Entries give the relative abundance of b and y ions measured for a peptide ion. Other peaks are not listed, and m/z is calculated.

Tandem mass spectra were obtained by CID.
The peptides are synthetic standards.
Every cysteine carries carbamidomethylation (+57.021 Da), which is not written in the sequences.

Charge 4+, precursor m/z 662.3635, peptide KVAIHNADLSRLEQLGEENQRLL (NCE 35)
(245.186, 4.0) <y2>
(275.179, 2.0) <b5^2>
(322.198, 3.0) <y5^2>
(332.200, 6.0) <b6^2>
(367.719, 7.0) <b7^2>
(386.719, 3.0) <y6^2>
(401.287, 15.0) <y3>
(402.563, 4.0) <b11^3>
(412.292, 3.0) <b4>
(425.233, 8.0) <b8^2>
(451.241, 2.0) <y7^2>
(479.751, 5.0) <y8^2>
(481.775, 5.0) <b9^2>
(483.272, 4.0) <b13^3>
(525.291, 1.0) <b10^2>
(525.958, 42.0) <b14^3>
(529.346, 17.0) <y4>
(533.293, 2.0) <y13^3>
(536.293, 7.0) <y9^2>
(549.351, 8.0) <b5>
(563.653, 23.0) <b15^3>
(582.660, 26.0) <b16^3>
(599.999, 2.0) <y15^3>
(600.323, 4.0) <y10^2>
(603.341, 4.0) <b11^2>
(625.674, 47.0) <b17^3>
(638.341, 2.0) <y16^3>
(643.389, 44.0) <y5>
(668.688, 6.0) <b18^3>
(700.034, 2.0) <y18^3>
(706.703, 9.0) <b19^3>
(721.386, 2.0) <y12^2>
(724.404, 19.0) <b13^2>
(734.431, 2.0) <b7>
(745.721, 10.0) <y19^3>
(749.389, 19.0) <b20^3>
(772.431, 32.0) <y6>
(783.415, 8.0) <y20^3>
(788.434, 69.0) <b14^2>
(799.436, 4.0) <y13^2>
(801.423, 27.0) <b21^3>
(807.094, 27.0) <y21^3>
(839.117, 100.0) <b22^3>
(840.117, 86.0) <y22^3>
(842.952, 11.0) <y14^2>
(844.976, 52.0) <b15^2>
(849.458, 3.0) <b8>
(873.487, 39.0) <b16^2>
(899.495, 17.0) <y15^2>
(901.474, 14.0) <y7>
(938.008, 36.0) <b17^2>
(957.008, 32.0) <y16^2>
(958.495, 35.0) <y8>
(992.527, 15.0) <y17^2>
(1002.529, 11.0) <b18^2>
(1049.574, 9.0) <b10>
(1059.551, 3.0) <b19^2>
(1071.579, 3.0) <y9>
(1118.078, 2.0) <y19^2>

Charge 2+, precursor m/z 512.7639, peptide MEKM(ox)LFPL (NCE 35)
(229.155, 74.0) <y2>
(261.090, 7.0) <b2>
(376.223, 16.0) <y3>
(382.722, 1.0) <y6^2>
(389.185, 3.0) <b3>
(398.690, 4.0) <b6^2>
(447.244, 19.0) <y7^2>
(489.307, 7.0) <y4>
(536.221, 7.0) <b4>
(649.305, 16.0) <b5>
(764.438, 20.0) <y6>
(796.373, 100.0) <b6>
(893.426, 6.0) <b7>

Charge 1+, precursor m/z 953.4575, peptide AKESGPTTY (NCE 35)
(329.182, 1.0) <b3>
(416.214, 3.0) <b4>
(473.235, 12.0) <b5>
(481.229, 20.0) <y4>
(538.251, 15.0) <y5>
(570.288, 2.0) <b6>
(625.283, 22.0) <y6>
(671.336, 18.0) <b7>
(754.325, 72.0) <y7>
(772.384, 100.0) <b8>
(882.420, 7.0) <y8>

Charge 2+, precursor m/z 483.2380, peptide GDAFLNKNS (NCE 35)
(173.056, 13.3) <b2>
(220.093, 10.0) <y2>
(244.093, 16.7) <b3>
(348.188, 6.7) <y3>
(373.695, 6.7) <b7^2>
(391.161, 30.0) <b4>
(397.214, 16.7) <y7^2>
(430.717, 100.0) <b8^2>
(462.231, 60.0) <y4>
(504.245, 33.3) <b5>
(575.315, 60.0) <y5>
(618.288, 10.0) <b6>
(722.383, 20.0) <y6>
(746.383, 26.7) <b7>
(793.420, 6.7) <y7>
(860.426, 23.3) <b8>

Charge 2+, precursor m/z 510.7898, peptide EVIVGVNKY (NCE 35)
(182.081, 19.0) <y1>
(229.118, 12.0) <b2>
(310.176, 6.0) <y2>
(340.192, 3.0) <y6^2>
(342.202, 15.0) <b3>
(396.734, 10.0) <y7^2>
(420.253, 7.0) <b8^2>
(424.219, 66.0) <y3>
(441.271, 12.0) <b4>
(498.292, 8.0) <b5>
(523.287, 8.0) <y4>
(580.309, 100.0) <y5>
(597.361, 9.0) <b6>
(679.377, 45.0) <y6>
(711.404, 3.0) <b7>
(792.461, 22.0) <y7>
(839.499, 22.0) <b8>

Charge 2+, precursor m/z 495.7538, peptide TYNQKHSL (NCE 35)
(219.134, 27.5) <y2>
(242.648, 2.5) <y4^2>
(265.118, 35.0) <b2>
(356.193, 30.0) <y3>
(363.698, 60.0) <y6^2>
(386.690, 22.5) <b6^2>
(430.206, 100.0) <b7^2>
(445.230, 33.7) <y7^2>
(484.288, 17.5) <y4>
(507.220, 7.5) <b4>
(612.346, 15.0) <y5>
(635.315, 6.2) <b5>
(726.389, 92.5) <y6>
(772.374, 2.5) <b6>

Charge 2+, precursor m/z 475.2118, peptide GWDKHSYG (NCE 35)
(239.103, 25.0) <y2>
(244.108, 53.0) <b2>
(296.148, 2.0) <y5^2>
(312.648, 3.0) <b5^2>
(326.135, 8.0) <y3>
(353.661, 13.0) <y6^2>
(356.164, 16.0) <b6^2>
(359.135, 13.0) <b3>
(437.696, 69.0) <b7^2>
(446.701, 20.0) <y7^2>
(463.194, 16.0) <y4>
(487.230, 2.0) <b4>
(591.289, 28.0) <y5>
(624.289, 7.0) <b5>
(706.315, 100.0) <y6>
(711.321, 40.0) <b6>

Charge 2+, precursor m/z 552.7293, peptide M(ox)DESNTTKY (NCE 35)
(182.081, 58.8) <y1>
(263.070, 82.4) <b2>
(310.176, 76.5) <y2>
(392.112, 58.8) <b3>
(411.224, 82.4) <y3>
(421.698, 17.7) <y7^2>
(462.192, 88.2) <b8^2>
(479.144, 35.3) <b4>
(512.271, 100.0) <y4>
(593.187, 17.7) <b5>
(626.314, 47.1) <y5>
(694.235, 52.9) <b6>
(713.346, 94.1) <y6>
(795.283, 94.1) <b7>
(842.389, 70.6) <y7>
(923.378, 82.4) <b8>
(957.416, 23.5) <y8>

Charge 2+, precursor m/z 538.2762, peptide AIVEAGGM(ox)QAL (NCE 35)
(185.128, 23.1) <b2>
(203.139, 15.4) <y2>
(284.197, 46.1) <b3>
(331.198, 7.7) <y3>
(413.239, 76.9) <b4>
(478.233, 7.7) <y4>
(484.277, 76.9) <b5>
(592.276, 76.9) <y6>
(663.313, 92.3) <y7>
(745.355, 23.1) <b8>
(792.356, 100.0) <y8>
(873.413, 46.1) <b9>
(944.451, 76.9) <b10>

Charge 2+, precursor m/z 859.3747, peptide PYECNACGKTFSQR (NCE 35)
(261.123, 3.6) <b2>
(390.166, 42.8) <b3>
(537.278, 35.7) <y4>
(540.716, 3.6) <b9^2>
(550.197, 14.3) <b4>
(584.780, 7.1) <y10^2>
(638.326, 92.9) <y5>
(664.774, 100.0) <b11^2>
(708.290, 7.1) <b12^2>
(729.317, 100.0) <y12^2>
(735.277, 25.0) <b6>
(766.421, 17.9) <y6>
(810.848, 71.4) <y13^2>
(823.442, 92.9) <y7>
(895.307, 10.7) <b7>
(952.329, 7.1) <b8>
(983.473, 89.3) <y8>
(1054.510, 32.2) <y9>
(1080.424, 46.4) <b9>
(1168.553, 42.8) <y10>
(1181.471, 14.3) <b10>
(1328.540, 85.7) <b11>
(1457.626, 14.3) <y12>
(1543.630, 14.3) <b13>

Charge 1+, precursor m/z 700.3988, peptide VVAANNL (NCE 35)
(246.145, 7.0) <y2>
(270.181, 8.0) <b3>
(341.218, 14.0) <b4>
(360.188, 41.0) <y3>
(431.225, 35.0) <y4>
(455.261, 55.0) <b5>
(502.262, 100.0) <y5>
(569.304, 94.0) <b6>
(601.330, 3.0) <y6>

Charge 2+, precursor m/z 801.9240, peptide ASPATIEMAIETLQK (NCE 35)
(275.171, 2.0) <y2>
(327.166, 1.0) <b4>
(388.255, 5.0) <y3>
(428.214, 3.0) <b5>
(489.303, 29.0) <y4>
(541.298, 7.0) <b6>
(618.346, 22.0) <y5>
(670.341, 7.0) <b7>
(722.889, 100.0) <y13^2>
(731.430, 22.0) <y6>
(766.405, 3.0) <y14^2>
(872.418, 13.0) <b9>
(933.507, 16.0) <y8>
(985.502, 16.0) <b10>
(1062.550, 32.0) <y9>
(1114.545, 27.0) <b11>
(1175.634, 10.0) <y10>
(1215.593, 5.0) <b12>
(1276.682, 7.0) <y11>
(1328.677, 4.0) <b13>
(1444.772, 1.0) <y13>
(1456.735, 6.0) <b14>

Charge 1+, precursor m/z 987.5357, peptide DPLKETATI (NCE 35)
(326.171, 5.0) <b3>
(454.266, 6.0) <b4>
(583.309, 11.0) <b5>
(662.372, 12.0) <y6>
(684.356, 13.0) <b6>
(755.393, 51.0) <b7>
(775.456, 8.0) <y7>
(856.441, 46.0) <b8>
(872.509, 100.0) <y8>